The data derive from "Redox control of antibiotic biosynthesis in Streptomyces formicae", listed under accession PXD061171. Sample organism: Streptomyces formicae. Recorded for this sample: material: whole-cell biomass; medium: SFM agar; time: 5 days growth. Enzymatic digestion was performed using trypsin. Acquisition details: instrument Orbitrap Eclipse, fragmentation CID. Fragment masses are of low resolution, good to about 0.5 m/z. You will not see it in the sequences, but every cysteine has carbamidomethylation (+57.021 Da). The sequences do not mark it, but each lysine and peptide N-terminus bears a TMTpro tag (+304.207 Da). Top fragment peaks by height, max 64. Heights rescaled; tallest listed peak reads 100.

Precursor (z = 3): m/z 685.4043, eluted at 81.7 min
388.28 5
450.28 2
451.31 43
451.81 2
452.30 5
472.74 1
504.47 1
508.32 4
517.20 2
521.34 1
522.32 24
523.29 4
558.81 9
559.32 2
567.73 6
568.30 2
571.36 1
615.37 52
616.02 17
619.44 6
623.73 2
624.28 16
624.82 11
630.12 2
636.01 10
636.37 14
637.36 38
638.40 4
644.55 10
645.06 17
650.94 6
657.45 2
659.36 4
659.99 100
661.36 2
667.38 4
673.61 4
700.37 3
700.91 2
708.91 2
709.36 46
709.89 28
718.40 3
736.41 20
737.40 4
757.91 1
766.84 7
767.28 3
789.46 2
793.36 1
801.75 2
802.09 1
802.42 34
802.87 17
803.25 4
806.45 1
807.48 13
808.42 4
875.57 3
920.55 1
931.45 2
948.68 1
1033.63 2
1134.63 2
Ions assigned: 451.31 = y1; 522.32 = y2; 637.36 = y3; 736.41 = y4; 807.48 = y5; 659.36 = b4; 875.57 = b6; 1033.63 = b8; 1134.63 = b9; 567.73 = b9++; 624.28 = b10++; 659.99 = b11++; 709.36 = b12++; 766.84 = b13++; 802.42 = b14++; 619.44 = y3-H2O; 789.46 = y5-H2O; 508.32 = b8-H2O++; 558.81 = b9-H2O++; 615.37 = b10-H2O++; 650.94 = b11-H2O++; 700.37 = b12-H2O++; 523.29 = y2 isotope; 638.40 = y3 isotope; 737.40 = y4 isotope; 808.42 = y5 isotope
Peptide matches: {"IGAISESATLAVDAK": 0.99}
Modified residues: only the fixed ones | Chemical formula: C78[13C]14H158N18[15N]4O29 | Precursor error: -0.3 ppm | Explained intensity: 71% | Measured neutral mass: 2053.191 Da | Order not shown by the fragments: I1-I4, S5-E6, S7-A8